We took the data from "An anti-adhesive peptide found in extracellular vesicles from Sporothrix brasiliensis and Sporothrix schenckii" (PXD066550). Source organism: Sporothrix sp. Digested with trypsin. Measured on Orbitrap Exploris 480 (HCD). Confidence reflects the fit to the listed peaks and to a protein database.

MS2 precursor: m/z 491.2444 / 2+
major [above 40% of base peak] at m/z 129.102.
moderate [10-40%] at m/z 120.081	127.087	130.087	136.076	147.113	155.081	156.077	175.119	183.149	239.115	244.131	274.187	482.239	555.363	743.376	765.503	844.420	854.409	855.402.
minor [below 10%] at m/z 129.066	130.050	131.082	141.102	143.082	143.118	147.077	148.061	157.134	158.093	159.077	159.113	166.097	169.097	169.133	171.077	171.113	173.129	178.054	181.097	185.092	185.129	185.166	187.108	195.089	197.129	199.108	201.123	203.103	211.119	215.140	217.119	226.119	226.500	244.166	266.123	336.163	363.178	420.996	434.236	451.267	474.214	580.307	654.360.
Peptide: HTYEYLR
P(correct): 0.99
Alternatives: none
Mods: none; Theoretical neutral mass: 980.4716 Da; Precursor mass error: +2.7 ppm; Share of listed intensity explained: 24%; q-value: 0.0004
Annotated peaks:
- 175.119: y1+
- 451.267: y3+
- 580.307: y4+
- 743.376: y5+
- 844.420: y6+
- 239.115: b2+
- 158.093: y1-NH3+
- 434.236: y3-NH3+
- 211.119: a2+
- 482.239: p-H2O++
- 136.076: imm(Y)